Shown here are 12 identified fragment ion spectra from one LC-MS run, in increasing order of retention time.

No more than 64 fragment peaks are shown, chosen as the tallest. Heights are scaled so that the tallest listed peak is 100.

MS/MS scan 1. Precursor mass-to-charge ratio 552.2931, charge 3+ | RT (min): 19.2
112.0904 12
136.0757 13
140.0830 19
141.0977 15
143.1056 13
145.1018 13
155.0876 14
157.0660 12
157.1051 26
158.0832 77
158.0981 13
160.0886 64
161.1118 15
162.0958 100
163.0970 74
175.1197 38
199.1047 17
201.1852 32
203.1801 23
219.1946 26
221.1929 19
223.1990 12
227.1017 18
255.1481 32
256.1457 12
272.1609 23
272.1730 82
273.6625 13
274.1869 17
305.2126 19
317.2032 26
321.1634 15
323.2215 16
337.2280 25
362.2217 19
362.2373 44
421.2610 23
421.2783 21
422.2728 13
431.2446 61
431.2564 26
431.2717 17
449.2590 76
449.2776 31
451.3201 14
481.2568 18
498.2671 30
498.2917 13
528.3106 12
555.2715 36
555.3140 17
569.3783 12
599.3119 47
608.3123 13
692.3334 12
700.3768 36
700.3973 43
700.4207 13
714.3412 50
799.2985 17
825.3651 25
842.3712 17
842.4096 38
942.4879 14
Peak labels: 175.12 y1, 255.15 y2-NH3, 272.17 y2, 305.21 intact tag, 362.24 b1, 421.28 a2, 431.26 b2-H2O, 449.26 b2, 498.27 y4, 528.31 b3-H2O, 599.31 y5, 700.40 b5, 714.34 y6, 825.37 y7-NH3, 842.41 y7
Candidate sequences:
1. [+304.2054]-GSPPGIQDTPEPR 0.99
Precursor mass error: -3.3 ppm
Explained intensity: 33%
Neutral mass: 1653.857 Da

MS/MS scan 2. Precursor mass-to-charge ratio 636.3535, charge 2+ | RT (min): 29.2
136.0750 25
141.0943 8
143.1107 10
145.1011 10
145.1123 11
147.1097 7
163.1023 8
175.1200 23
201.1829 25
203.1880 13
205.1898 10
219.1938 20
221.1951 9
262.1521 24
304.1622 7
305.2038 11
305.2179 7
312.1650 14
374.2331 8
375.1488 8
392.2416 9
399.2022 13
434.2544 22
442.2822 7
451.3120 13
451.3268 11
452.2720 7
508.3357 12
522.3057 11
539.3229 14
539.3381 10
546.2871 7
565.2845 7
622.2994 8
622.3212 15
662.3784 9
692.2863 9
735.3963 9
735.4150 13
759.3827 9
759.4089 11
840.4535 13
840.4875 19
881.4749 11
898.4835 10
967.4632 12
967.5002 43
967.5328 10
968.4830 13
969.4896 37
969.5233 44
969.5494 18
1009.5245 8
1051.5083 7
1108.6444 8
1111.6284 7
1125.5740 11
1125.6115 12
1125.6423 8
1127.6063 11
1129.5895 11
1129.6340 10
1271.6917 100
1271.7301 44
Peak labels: 175.12 y1, 262.15 y2, 392.24 b1, 399.20 y4-NH3, 539.32 b2
Candidate sequences:
1. [+304.2054]-SFAFVGPSR 0.90
Precursor mass error: -4.1 ppm
Explained intensity: 9%
Neutral mass: 1270.692 Da

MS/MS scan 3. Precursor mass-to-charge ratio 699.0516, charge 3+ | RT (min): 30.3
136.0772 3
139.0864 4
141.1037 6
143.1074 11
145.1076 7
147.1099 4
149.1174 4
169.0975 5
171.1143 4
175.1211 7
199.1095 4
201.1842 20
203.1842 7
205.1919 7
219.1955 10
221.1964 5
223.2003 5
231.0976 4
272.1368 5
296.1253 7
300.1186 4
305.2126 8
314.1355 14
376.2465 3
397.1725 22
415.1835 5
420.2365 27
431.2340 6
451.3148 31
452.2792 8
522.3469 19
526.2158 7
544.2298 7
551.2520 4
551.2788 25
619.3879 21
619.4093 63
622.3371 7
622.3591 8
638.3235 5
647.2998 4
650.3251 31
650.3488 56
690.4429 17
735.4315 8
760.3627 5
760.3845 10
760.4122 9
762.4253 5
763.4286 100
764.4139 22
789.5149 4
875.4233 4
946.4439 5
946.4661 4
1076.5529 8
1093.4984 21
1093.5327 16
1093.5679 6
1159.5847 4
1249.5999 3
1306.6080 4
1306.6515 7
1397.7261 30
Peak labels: 169.10 internal AP, 231.10 internal TE, 296.13 internal PTD-H2O, 305.21 intact tag, 314.14 internal PTD, 415.18 internal PTDT, 420.24 b1, 451.31 y1, 522.35 y2, 551.28 b2, 619.41 y3, 622.36 a3, 650.35 b3, 690.44 y4, 735.43 a4, 763.43 b4, 789.51 y5, 1076.55 b7, 1159.58 b8-H2O, 1306.65 b9
Candidate sequences:
1. [+304.2054]-DMVLPTDTEVAPAK[+304.2054] 0.99
Precursor mass error: -7.7 ppm
Explained intensity: 52%
Neutral mass: 2094.133 Da

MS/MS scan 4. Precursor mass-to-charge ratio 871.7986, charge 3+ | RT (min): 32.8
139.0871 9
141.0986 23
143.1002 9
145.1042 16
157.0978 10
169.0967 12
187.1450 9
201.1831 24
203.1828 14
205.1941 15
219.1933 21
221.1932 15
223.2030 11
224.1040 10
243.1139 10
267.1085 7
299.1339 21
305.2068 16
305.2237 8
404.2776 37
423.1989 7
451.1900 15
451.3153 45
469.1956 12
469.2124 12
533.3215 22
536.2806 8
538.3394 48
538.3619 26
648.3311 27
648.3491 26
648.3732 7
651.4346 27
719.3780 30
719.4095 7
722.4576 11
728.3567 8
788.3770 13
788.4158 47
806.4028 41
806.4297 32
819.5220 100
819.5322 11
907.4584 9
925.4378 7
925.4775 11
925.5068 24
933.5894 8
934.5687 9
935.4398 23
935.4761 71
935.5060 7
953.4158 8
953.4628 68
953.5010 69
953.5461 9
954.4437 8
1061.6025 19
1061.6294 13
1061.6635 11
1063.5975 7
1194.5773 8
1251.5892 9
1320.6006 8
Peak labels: 169.10 internal PA, 299.13 internal PSGG, 404.28 b1, 451.32 y1, 533.32 b2, 648.35 b3, 651.43 y3, 719.38 b4, 722.46 y4, 788.42 b5-H2O, 806.43 b5, 819.52 y5, 935.48 b6-H2O, 953.50 b6, 1061.63 y8, 1194.58 b9
Candidate sequences:
1. [+304.2054]-VEDASFPSGGSTIGANPALSK[+304.2054] 0.99
Precursor mass error: -6.4 ppm
Explained intensity: 44%
Neutral mass: 2612.374 Da

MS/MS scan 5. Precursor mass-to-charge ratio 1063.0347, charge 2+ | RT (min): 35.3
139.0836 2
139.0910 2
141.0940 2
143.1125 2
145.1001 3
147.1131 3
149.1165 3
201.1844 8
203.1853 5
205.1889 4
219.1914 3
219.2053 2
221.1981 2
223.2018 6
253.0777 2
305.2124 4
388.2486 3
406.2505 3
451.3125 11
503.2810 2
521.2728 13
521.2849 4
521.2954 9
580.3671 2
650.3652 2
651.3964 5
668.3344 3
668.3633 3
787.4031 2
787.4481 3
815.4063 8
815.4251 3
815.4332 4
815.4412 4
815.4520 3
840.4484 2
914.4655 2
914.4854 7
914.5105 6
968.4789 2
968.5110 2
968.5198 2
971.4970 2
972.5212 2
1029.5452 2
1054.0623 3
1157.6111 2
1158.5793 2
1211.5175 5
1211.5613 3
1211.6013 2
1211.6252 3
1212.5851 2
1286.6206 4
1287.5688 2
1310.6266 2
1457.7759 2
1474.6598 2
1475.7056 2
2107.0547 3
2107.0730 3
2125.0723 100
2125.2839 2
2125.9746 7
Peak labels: 305.21 intact tag, 451.31 y1, 503.28 b2-H2O, 521.28 b2, 580.37 y2, 651.40 y3, 668.36 b3, 815.43 b4, 914.49 b5, 968.51 y6, 971.50 b6, 1211.60 y9, 1286.62 b9, 1474.66 b11, 2125.07 parent
Candidate sequences:
1. [+304.2054]-TDFFVGGEEGMAEK[+304.2054] 0.99
Precursor mass error: -5.2 ppm
Explained intensity: 48%
Neutral mass: 2124.055 Da

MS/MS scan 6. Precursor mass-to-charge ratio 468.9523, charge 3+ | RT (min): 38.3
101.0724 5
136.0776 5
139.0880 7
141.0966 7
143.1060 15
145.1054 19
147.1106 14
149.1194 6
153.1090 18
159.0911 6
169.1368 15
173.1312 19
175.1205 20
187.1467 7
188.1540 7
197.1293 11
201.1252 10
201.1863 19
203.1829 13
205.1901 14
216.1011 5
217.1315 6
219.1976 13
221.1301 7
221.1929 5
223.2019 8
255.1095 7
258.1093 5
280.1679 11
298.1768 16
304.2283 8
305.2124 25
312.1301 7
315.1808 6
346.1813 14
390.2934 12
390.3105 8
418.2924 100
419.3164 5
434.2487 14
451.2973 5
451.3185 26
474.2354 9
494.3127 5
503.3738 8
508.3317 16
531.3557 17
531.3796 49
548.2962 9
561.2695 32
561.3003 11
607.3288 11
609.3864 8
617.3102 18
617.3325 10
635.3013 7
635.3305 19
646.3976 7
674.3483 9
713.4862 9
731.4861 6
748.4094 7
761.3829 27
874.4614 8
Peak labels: 175.12 y1, 305.21 intact tag, 346.18 y3, 390.29 a1, 418.29 b1, 474.24 y4, 503.37 a2, 531.38 b2, 561.27 y5, 674.35 y6, 713.49 b4-H2O, 731.49 b4, 761.38 y7, 874.46 y8
Candidate sequences:
1. [+304.2054]-LLISLSQGNR 0.99
Precursor mass error: -3.7 ppm
Explained intensity: 38%
Neutral mass: 1403.835 Da

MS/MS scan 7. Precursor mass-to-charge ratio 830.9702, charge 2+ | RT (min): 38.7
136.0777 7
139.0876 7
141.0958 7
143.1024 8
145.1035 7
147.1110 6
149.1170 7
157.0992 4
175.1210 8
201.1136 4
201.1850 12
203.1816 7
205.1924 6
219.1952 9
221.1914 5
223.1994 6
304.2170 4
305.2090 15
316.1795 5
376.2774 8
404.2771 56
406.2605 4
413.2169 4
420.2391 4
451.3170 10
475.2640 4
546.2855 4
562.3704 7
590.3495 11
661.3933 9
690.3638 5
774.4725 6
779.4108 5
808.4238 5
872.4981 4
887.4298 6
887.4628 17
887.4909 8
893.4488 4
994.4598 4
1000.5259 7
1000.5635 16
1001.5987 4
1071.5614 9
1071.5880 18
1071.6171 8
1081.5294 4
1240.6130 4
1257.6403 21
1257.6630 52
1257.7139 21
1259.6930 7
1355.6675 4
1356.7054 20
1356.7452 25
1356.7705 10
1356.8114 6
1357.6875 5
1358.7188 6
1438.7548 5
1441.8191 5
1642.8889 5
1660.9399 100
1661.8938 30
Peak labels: 175.12 y1, 305.21 intact tag, 376.28 a1, 404.28 b1, 475.26 y4, 546.29 y5, 562.37 a2, 590.35 b2, 661.39 b3, 774.47 b4, 887.46 y9, 1000.56 y10, 1001.60 b7, 1071.59 y11, 1240.61 y12-NH3, 1257.66 y12, 1257.71 b10, 1660.94 parent
Candidate sequences:
1. [+304.2054]-VWALGGINAATQR 0.99
Precursor mass error: -6.3 ppm
Explained intensity: 51%
Neutral mass: 1659.926 Da

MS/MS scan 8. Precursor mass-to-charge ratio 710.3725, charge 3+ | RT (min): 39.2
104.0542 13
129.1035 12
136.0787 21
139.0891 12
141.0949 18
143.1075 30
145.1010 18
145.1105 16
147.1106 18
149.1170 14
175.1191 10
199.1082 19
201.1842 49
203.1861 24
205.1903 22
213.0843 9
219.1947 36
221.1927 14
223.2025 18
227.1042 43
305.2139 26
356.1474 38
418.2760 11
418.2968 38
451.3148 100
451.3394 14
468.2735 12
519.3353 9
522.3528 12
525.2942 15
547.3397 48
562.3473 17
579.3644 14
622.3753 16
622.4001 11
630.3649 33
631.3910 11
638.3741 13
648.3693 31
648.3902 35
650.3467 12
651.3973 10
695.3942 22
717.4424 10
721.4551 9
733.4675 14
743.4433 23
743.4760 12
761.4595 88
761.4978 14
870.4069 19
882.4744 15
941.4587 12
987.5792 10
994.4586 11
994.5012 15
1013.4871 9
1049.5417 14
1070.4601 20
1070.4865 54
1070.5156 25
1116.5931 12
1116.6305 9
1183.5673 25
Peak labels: 104.05 imm M, 305.21 intact tag, 356.15 internal PEE, 418.30 b1, 451.31 y1, 519.34 a2, 547.34 b2, 562.35 y2-NH3, 630.36 b3-H2O, 648.39 b3, 761.46 b4, 882.47 y5, 987.58 b6, 1013.49 y6, 1116.59 b7
Candidate sequences:
1. [+304.2054]-LETLPEEMGDMQK[+304.2054] 0.99
Precursor mass error: -2.3 ppm
Explained intensity: 36%
Neutral mass: 2128.096 Da

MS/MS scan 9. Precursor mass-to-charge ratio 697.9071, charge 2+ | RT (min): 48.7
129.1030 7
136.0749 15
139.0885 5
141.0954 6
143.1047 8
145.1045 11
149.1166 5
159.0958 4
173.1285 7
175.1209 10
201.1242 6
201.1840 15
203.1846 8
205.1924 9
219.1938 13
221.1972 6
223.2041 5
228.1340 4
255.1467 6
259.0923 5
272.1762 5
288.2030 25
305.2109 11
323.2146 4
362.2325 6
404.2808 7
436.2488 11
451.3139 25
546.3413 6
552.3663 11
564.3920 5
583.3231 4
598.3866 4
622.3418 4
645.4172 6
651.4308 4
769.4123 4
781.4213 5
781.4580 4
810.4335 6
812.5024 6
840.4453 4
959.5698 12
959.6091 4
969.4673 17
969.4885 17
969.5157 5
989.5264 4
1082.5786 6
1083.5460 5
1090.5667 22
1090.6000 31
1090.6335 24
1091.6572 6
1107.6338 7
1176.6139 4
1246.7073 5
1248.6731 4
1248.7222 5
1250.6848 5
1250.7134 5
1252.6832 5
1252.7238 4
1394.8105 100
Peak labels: 175.12 y1, 228.13 y4-NH3²⁺, 255.15 y2-NH3, 272.18 y2, 305.21 intact tag, 436.25 b1, 583.32 b2, 810.43 b4, 812.50 y7, 959.57 y8, 1394.81 parent
Candidate sequences:
1. [+304.2054]-MFLNLLSPR 0.90
Precursor mass error: -4.4 ppm
Explained intensity: 28%
Neutral mass: 1393.800 Da

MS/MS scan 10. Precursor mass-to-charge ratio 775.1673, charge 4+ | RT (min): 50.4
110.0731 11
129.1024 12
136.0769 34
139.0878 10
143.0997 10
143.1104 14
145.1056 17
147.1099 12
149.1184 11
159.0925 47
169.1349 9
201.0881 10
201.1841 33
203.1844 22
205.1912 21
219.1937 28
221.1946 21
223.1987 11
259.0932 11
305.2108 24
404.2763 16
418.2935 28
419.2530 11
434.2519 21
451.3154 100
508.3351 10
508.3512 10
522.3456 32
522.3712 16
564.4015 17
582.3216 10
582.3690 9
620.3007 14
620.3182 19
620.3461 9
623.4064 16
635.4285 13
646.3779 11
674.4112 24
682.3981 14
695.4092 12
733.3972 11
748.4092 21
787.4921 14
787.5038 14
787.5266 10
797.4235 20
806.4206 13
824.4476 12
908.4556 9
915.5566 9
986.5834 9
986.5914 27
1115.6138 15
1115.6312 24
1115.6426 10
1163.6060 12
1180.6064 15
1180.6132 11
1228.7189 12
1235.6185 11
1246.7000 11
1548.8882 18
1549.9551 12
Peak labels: 136.08 imm Y, 305.21 intact tag, 451.32 y1, 508.34 y2, 674.41 b4, 682.40 y4, 787.49 b5, 797.42 y5, 908.46 y6-NH3, 915.56 b6, 986.59 b7, 1115.63 b8, 1180.61 y9, 1228.72 b9
Candidate sequences:
1. [+304.2054]-AGQILQAELLAVYGADPGTQDSSGK[+304.2054] 0.90
Precursor mass error: -4.9 ppm
Explained intensity: 30%
Neutral mass: 3096.640 Da

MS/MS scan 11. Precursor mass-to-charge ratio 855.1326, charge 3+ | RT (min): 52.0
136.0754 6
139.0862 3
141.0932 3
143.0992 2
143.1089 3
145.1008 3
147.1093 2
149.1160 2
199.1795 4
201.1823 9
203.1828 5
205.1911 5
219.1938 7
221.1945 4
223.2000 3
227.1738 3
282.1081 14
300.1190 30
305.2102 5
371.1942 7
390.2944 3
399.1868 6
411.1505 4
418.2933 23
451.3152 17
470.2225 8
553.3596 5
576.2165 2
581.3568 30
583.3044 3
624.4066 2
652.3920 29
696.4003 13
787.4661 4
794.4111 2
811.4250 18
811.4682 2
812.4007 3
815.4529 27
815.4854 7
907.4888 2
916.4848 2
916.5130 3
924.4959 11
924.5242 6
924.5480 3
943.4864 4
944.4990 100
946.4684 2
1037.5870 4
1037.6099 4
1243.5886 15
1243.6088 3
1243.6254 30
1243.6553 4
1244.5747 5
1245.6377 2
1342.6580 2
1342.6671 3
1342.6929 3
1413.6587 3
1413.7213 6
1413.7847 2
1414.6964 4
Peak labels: 136.08 imm Y, 199.18 internal LL-CO, 227.17 internal LL, 282.11 internal PSD-H2O, 300.12 internal PSD, 305.21 intact tag, 390.29 a1, 399.19 internal PSDV, 418.29 b1, 451.32 y1, 470.22 internal PSDVA, 553.36 a2, 581.36 b2, 583.30 internal PSDVAL, 624.41 a3, 652.39 b3, 696.40 y3, 787.47 a4, 794.41 y4-NH3, 811.43 y4, 815.45 b4, 907.49 y5-NH3, 924.52 y5, 944.50 b5, 1037.59 y6, 1243.61 b8, 1342.69 b9, 1413.72 b10
Candidate sequences:
1. [+304.2054]-LYAYEPSDVALLLDNMK[+304.2054] 0.99
Precursor mass error: -4.1 ppm
Explained intensity: 68%
Neutral mass: 2562.376 Da

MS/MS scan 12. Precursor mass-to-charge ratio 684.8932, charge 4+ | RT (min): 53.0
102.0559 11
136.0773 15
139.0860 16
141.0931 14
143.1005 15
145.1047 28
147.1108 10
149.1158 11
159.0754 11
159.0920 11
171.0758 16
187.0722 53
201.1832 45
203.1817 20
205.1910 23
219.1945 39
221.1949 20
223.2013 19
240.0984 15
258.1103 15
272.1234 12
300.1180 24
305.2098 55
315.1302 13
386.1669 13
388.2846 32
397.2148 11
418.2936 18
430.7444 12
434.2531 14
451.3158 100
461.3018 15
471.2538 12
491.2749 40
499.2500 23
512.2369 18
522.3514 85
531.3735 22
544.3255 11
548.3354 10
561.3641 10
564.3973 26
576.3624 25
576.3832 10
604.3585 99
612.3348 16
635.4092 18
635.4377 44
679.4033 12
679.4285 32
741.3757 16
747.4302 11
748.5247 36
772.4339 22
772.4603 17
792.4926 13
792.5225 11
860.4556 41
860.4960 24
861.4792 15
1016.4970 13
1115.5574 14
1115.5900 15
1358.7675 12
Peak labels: 102.06 imm E, 171.08 b2, 272.12 a3, 300.12 b3, 305.21 intact tag, 315.13 internal GEQ, 386.17 internal PSSN, 430.74 b5²⁺, 451.32 y1, 499.25 internal PSSNL, 522.35 y2, 612.33 internal PSSNLL, 635.44 y3, 747.43 internal GEQK[+304.2054], 748.52 y4
Candidate sequences:
1. [+42.0106]-AGEQK[+304.2054]PSSNLLEQFILLAK[+304.2054] 0.90
Precursor mass error: -9.0 ppm
Explained intensity: 31%
Neutral mass: 2735.544 Da

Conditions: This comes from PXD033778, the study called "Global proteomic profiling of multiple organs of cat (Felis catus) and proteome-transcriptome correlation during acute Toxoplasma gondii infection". The specimen is from Felis catus. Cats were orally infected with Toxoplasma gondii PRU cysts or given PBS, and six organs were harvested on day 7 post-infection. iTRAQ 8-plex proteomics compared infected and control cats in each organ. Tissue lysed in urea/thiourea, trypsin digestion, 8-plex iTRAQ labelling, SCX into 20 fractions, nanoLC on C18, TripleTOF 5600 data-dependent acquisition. The sample: time: 7 days post-infection. The protease used was trypsin. Analysis was carried out on TripleTOF 5600.